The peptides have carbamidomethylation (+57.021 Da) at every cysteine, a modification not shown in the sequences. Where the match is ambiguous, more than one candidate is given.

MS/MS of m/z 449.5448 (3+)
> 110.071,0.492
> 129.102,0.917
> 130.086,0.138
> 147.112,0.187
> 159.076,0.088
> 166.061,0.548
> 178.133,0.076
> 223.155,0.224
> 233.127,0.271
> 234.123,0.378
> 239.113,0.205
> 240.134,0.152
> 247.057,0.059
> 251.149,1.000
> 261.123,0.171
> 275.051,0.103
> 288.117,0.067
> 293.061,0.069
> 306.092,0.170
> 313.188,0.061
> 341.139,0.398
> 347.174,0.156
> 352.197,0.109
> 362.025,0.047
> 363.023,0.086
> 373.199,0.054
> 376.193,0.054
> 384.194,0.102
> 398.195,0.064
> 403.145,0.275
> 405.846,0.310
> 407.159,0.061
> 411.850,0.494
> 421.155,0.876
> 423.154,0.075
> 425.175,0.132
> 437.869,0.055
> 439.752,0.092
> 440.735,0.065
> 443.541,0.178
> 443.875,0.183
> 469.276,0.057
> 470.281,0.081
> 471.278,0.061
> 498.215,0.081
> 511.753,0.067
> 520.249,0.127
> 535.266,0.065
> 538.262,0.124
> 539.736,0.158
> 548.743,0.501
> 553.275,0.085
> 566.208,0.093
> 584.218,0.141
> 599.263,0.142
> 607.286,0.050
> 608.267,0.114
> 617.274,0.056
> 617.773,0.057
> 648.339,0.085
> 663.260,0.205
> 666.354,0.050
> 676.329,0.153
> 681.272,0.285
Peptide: IHTGEKPYQCN
Reliability: more likely than not, 75%
Runners-up: LHTGEKPYQCN, less likely, 15%
These differ only by I and L, which have the same mass.
Assignments (top candidate):
* 421.155 = y3
* 584.218 = y4
* 681.272 = y5
* 498.215 = y8++
* 548.743 = y9++
* 617.274 = y10++
* 411.850 = y10+++
* 251.149 = b2
* 352.197 = b3
* 538.262 = b5
* 666.354 = b6
* 566.208 = y4-H2O
* 539.736 = y9-H2O++
* 608.267 = y10-H2O++
* 520.249 = b5-H2O
* 648.339 = b6-H2O
* 373.199 = b7-H2O++
* 599.263 = b10-NH3++
* 223.155 = a2
* 443.541 = parent-H2O+++
* 443.875 = parent-NH3+++
* 159.076 = internal-TG
* 233.127 = internal-PY-CO
* 239.113 = internal-HT
* 261.123 = internal-PY
* 110.071 = imm H
* 617.773 = y10++ isotope

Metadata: Source species: Homo sapiens. Fragmented using HCD.